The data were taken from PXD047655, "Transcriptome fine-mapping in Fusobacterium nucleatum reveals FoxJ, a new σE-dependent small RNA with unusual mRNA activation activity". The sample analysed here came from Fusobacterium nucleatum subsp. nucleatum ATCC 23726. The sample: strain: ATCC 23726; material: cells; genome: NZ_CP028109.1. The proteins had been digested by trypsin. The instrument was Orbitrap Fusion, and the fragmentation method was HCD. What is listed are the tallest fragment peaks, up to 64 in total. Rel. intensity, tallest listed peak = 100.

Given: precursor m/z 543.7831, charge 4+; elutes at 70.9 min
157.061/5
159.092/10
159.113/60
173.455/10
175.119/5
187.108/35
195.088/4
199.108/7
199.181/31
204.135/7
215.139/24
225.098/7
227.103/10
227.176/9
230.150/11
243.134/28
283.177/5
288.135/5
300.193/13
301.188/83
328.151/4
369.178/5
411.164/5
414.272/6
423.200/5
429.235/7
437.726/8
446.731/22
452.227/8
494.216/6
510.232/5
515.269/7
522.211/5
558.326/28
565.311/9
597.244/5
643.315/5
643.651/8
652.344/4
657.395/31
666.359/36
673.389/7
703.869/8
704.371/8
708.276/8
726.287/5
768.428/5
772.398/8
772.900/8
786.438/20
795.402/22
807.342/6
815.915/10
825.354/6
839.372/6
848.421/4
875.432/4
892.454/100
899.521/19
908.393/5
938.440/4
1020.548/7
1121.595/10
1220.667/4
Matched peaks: 175.119 y1 +R; 452.227 y3 +NY; 565.311 y4 +I; 666.359 y5 +T; 795.402 y6 +E; 892.454 y7 +P; 446.731 y7^2; 1020.548 y8 +K; 1121.595 y9 +T; 1220.667 y10 +V; 703.869 y12^2 +GE; 772.398 y13^2 +H; 515.269 y13^3; 815.915 y14^2 +S; 227.176 b2 +IL; 875.432 y7-17; 437.726 y7-18^2; 199.181 a2; 328.151 internal PET; 411.164 internal SHGE; 423.200 internal HGEV; 159.092 imm(W); 704.371 y12^2 M+1; 772.900 y13^2 M+1
Leading candidate: ILEWSHGEVTKPETINYR - very strong
Chemical formula: C98H150N26O30; Calculated monoisotopic mass: 2171.1011 Da; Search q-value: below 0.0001; Protein: DNA-directed RNA polymerase subunit beta' (rpoC, Q8RHI7); Taxon: Fusobacterium nucleatum
Looks chimeric with: SVLEVGSLPGK/2 at m/z 543.31, with 187.108 b2; 204.135 y2; 300.193 b3; 301.188 y3; 414.272 y4; 429.235 b4; 558.326 y6; 657.395 y7; 786.438 y8; 899.521 y9